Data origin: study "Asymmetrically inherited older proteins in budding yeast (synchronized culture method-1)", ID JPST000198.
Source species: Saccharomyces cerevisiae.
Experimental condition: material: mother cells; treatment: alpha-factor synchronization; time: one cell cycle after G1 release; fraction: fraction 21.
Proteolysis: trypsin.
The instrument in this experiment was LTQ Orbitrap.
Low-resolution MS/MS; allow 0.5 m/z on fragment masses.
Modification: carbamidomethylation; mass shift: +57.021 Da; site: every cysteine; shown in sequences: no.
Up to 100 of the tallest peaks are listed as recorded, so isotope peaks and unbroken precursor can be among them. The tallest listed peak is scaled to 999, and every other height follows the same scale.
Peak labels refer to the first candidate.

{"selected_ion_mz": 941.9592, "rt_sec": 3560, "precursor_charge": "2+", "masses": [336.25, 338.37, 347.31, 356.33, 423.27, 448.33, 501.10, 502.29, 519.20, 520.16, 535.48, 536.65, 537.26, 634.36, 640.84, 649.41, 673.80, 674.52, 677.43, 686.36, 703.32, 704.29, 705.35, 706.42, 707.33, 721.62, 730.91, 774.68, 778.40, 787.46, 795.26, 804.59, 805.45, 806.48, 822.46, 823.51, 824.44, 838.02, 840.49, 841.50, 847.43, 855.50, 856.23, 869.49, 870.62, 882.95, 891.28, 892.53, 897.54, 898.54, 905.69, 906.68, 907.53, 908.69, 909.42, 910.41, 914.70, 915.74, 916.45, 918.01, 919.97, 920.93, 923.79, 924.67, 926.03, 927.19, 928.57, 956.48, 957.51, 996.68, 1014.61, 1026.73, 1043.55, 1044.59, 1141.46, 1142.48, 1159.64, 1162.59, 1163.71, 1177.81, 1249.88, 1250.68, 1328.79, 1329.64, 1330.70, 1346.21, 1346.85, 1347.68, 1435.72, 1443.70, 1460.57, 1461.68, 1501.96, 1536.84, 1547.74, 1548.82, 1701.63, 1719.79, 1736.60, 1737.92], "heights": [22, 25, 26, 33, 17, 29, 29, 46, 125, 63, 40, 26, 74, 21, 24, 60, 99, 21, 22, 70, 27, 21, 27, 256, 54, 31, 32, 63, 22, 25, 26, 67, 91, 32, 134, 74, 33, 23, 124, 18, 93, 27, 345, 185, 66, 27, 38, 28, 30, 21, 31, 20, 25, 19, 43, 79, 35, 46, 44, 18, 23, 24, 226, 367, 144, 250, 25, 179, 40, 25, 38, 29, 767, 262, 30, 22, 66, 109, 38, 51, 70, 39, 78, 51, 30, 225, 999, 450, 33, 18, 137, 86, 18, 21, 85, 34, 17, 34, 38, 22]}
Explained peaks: 1346.85 y13, 1347.68 y13 iso1, 856.23 y16^2, 1460.57 y14, 519.20 b5-H2O, 1162.59 y11, 673.80 y13^2, 1461.68 y14 iso1, 1547.74 y15, 1328.79 y13-H2O, 537.26 b5, 1163.71 y11 iso1, 1548.82 y15 iso1, 703.32 b7-H2O, 634.36 b6, 1443.70 y14-NH3, 423.27 b4
Candidate: TAYSNPSLSSYGNSTSIK[+6.0201] (0.85)
PTMs: a heavy SILAC label on K18
Calculated monoisotopic mass: 1881.9052 Da
Intensity explained: 32%
Bonds covered: 6 of 17
Source protein: Protein SAP1 (SAP1, P39955)
Position in protein: 164-181
Observed mass: 1881.904 Da